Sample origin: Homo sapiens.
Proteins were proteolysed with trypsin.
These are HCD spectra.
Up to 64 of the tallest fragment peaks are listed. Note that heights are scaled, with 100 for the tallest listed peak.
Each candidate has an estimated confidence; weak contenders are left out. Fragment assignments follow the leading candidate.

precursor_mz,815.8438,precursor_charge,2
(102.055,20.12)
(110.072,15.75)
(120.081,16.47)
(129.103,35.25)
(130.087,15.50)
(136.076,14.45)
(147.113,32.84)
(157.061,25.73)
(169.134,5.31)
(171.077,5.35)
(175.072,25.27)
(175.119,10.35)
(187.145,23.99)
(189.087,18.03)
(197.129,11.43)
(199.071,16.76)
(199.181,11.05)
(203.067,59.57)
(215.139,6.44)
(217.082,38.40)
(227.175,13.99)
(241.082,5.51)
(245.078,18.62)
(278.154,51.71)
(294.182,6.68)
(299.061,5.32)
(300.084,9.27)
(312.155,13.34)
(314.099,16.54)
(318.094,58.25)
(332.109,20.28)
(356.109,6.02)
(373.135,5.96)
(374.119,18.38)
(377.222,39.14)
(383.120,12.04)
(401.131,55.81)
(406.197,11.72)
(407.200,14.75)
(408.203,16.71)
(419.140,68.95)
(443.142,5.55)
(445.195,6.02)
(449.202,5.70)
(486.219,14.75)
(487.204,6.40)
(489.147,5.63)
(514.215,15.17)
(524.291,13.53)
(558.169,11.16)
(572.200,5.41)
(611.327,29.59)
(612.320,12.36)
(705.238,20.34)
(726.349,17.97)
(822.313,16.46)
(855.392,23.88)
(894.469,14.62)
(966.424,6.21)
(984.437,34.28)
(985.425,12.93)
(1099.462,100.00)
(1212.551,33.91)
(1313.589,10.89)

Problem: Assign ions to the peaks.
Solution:
y(1) +K 147.113
y(2) +M 278.154
y(3) +V 377.222
y(4) +F 524.291
y(5) +S 611.327
y(6) +D 726.349
y(7) +E 855.392
y(8) +E 984.437
y(9) +D 1099.462
y(10) +L 1212.551
y(11) +T 1313.589
b(2) +SD 203.067
b(3) +D 318.094
b(4) +T 419.140
y(1)-H2O 129.103
y(1)-NH3 130.087
y(8)-H2O 966.424
b(3)-H2O 300.084
b(4)-H2O 401.131
b(5)-H2O 514.215
a(2) 175.072
int. TL-CO 187.145
int. DT-CO 189.087
int. TL-H2O 197.129
int. DT-H2O 199.071
int. TL 215.139
int. DT 217.082
int. DE 245.078
int. DDT-H2O 314.099
int. DDT 332.109
int. DEE-H2O 356.109
int. DEE 374.119
int. DDTL 445.195
int. DSFV 449.202
int. LDEE 487.204
int. DEED 489.147
imm(E) 102.055
imm(F) 120.081

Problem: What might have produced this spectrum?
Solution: SDDTLDEEDSFVMK, secure

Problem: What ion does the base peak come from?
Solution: m/z 1099.462, ion y(9), the last 9 residues (DEEDSFVMK), charge 1+.

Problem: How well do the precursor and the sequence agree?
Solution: That is an error of +0.9 ppm, since the calculated m/z is 815.8431.